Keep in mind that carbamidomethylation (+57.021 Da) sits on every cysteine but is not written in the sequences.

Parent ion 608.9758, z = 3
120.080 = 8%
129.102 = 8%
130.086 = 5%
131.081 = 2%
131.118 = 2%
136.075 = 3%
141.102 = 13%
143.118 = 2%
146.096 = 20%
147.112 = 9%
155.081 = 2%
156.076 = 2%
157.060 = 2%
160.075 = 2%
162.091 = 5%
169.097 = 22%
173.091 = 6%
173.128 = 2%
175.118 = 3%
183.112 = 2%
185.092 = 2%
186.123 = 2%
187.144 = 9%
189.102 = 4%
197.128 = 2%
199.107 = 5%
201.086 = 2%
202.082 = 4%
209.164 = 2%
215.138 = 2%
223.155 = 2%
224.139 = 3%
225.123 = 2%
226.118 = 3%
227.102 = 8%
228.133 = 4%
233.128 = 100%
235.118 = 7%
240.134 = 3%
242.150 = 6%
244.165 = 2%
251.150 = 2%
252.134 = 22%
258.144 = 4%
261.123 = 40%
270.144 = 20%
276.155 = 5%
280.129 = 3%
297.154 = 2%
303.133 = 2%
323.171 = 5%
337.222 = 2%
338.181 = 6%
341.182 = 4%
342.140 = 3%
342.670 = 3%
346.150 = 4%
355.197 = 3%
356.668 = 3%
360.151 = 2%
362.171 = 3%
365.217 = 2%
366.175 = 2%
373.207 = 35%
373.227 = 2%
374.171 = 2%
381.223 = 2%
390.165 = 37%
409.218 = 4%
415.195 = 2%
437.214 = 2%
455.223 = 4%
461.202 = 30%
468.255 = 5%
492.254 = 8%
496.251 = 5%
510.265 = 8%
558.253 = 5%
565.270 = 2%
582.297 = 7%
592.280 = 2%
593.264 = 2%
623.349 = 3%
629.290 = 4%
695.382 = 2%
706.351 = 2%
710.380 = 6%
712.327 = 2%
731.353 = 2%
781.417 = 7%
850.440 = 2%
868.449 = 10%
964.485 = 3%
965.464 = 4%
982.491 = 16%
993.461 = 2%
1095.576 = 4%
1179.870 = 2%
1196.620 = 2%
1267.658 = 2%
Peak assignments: 147.112 y1 +K | 276.155 y2 +E | 373.207 y3 +P | 510.265 y4 +H | 623.349 y5 +L | 710.380 y6 +S | 781.417 y7 +A | 868.449 y8 +S | 982.491 y9 +N | 1095.576 y10 +I | 1196.620 y11 +T | 1267.658 y12 +A | 261.123 b2 +[+26.0157]-SF | 390.165 b3 +E | 461.202 b4 +A | 558.253 b5 +P | 629.290 b6 +A | 129.102 y1-H2O | 130.086 y1-NH3 | 258.144 y2-H2O | 355.197 y3-H2O | 492.254 y4-H2O | 850.440 y8-H2O | 964.485 y9-H2O | 965.464 y9-NH3 | 712.327 b7-H2O | 233.128 a2 | 362.171 a3 | 141.102 int. AP-CO | 155.081 int. AT-H2O | 169.097 int. AP | 173.091 int. AT | 187.144 int. TI-CO | 197.128 int. TI-H2O | 199.107 int. PE-CO | 201.086 int. EA | 202.082 int. NS | 215.138 int. TI | 223.155 int. LH-CO | 227.102 int. PE | 228.133 int. IN | 235.118 int. HP | 240.134 int. APA | 251.150 int. LH | 252.134 int. PAT-H2O | 270.144 int. PAT | 338.181 int. SLH | 341.182 int. APAT | 360.151 int. NSAS | 409.218 int. ASLH | 120.080 immonium F
Likeliest peptide: [+26.0157]-SFEAPATINSASLHPEK, probability 90%
Modified residues: an acetaldehyde adduct on the N-terminus
Monoisotopic mass: 1823.9054 Da
Mass error: +0.1 ppm
Explained intensity: 78%
Bonds covered: 15 of 16
Protein: Serine-threonine kinase receptor-associated protein (STRAP, Q9Y3F4)
Location: 219-235
Taxon: Homo sapiens
Order not fixed by the main ion series: S1-F2

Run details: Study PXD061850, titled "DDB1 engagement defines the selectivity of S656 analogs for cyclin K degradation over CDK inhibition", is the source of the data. The sample was obtained from Homo sapiens. Sample details: strain: OCI-AML5; material: cells. The enzyme used for digestion was trypsin. Instrument: Q Exactive HF, HCD.